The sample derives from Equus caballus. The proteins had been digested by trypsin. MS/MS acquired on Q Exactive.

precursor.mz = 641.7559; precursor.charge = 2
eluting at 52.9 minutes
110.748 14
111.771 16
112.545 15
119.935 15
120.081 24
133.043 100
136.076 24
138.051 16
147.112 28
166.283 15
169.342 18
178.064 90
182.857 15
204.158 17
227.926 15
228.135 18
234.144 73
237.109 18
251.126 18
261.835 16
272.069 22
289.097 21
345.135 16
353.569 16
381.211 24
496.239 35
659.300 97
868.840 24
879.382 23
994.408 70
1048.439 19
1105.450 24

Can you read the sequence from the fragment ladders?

From precursor m/z 641.7559 and charge 2+, the neutral mass comes to 1281.497 Da.

In the y series, reading runs from the C-terminus and begins at water plus a proton (19.018):
y1 147.112: +128.094 = K
y2 234.144: +87.032 = S
y3 381.211: +147.067 = F
y4 496.239: +115.028 = D
y5 659.300: +163.061 = Y
y7 879.382: +220.082 = a gap (could be G + Y, in either order)
y8 994.408: +115.026 = D
From the last y ion to the intact peptide (MH+): 288.10 = a gap (could be C(+57.02) + Q, in either order)

Combined: <gap 288.10>D<gap 220.082>YDFSK. These steps give only the mass of each gap.

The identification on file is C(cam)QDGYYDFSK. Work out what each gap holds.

The gap of 288.10 is C(cam)Q, calculated 288.089.
The gap of 220.082 is GY, calculated 220.085.
Its calculated mass is 1281.497 Da, and the precursor gives 1281.497.

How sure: confident
Fragment ions: 133.043: a1, 659.300: y5, 234.144: y2, 994.408: y8, 496.239: y4, 147.112: y1, 120.081: immonium F, 136.076: immonium Y, 381.211: y3, 1105.450: y9-NH3, 879.382: y7, 272.069: b2-NH3, 289.097: b2